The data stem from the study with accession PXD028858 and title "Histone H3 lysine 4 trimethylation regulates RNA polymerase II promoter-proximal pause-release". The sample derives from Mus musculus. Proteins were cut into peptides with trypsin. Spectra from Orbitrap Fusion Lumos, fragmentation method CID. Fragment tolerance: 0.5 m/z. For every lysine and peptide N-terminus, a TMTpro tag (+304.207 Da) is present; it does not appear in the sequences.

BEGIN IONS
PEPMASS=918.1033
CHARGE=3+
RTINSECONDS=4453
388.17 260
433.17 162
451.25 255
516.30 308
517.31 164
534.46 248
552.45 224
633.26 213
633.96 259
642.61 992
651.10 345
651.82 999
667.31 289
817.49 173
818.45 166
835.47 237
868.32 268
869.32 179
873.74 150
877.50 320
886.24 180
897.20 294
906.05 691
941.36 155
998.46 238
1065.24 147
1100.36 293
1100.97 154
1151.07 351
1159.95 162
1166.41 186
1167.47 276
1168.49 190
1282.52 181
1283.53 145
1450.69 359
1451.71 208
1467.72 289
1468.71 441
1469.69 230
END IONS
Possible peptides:
1) QYANDNGVDGEWTYD[Dehydrated]DATK | 20%
2) QYANDNGVDGEWTYDD[Dehydrated]ATK | 20%
Peaks accounted for for the first candidate: y1 = 451.25 | y2 = 552.45 | y5 = 835.47 | y6 = 998.46 | b1 = 433.17 | b3 = 667.31 | b8 = 1166.41 | b11 = 1467.72 | b17 2+ = 1100.97 | y5-H2O = 817.49 | b7 2+ or y2-H2O = 534.46